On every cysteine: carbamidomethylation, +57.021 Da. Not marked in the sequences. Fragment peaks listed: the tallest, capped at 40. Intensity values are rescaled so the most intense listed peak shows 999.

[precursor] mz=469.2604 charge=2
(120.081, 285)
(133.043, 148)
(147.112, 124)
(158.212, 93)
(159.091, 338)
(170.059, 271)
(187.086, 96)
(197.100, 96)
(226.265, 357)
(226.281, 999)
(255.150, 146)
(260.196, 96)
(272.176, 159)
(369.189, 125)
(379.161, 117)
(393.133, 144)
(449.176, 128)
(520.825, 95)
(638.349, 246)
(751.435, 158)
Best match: WLSQYIK (confidence 0.98)
Modifications: none
Chemical formula: C46H68N10O11
Precursor mass error: -0.7 ppm
Intensity explained: 32%
Cleavages seen: 4 of 6
Source protein: Uncharacterized protein (CHLRE_11g468300v5, A8JC30)
Order not shown by the fragments: S3-Y5
Peak assignments:
(120.081, 285) [?]
(133.043, 148) [?]
(147.112, 124) [y1+]
(158.212, 93) [?]
(159.091, 338) [W immonium]
(170.059, 271) [?]
(187.086, 96) [?]
(197.100, 96) [?]
(226.265, 357) [?]
(226.281, 999) [?]
(255.150, 146) [?]
(260.196, 96) [y2+]
(272.176, 159) [a2+]
(369.189, 125) [b3-H2O+]
(379.161, 117) [int(SQY)]
(393.133, 144) [?]
(449.176, 128) [?]
(520.825, 95) [?]
(638.349, 246) [y5+]
(751.435, 158) [y6+]

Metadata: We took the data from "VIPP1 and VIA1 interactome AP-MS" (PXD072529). The study's record names Synechocystis sp. PCC 6803 and Chlamydomonas reinhardtii. Sample details: extract: co-immunoprecipitation eluate, in-gel trypsin digest. Proteins were proteolysed with trypsin. Fragmentation = HCD.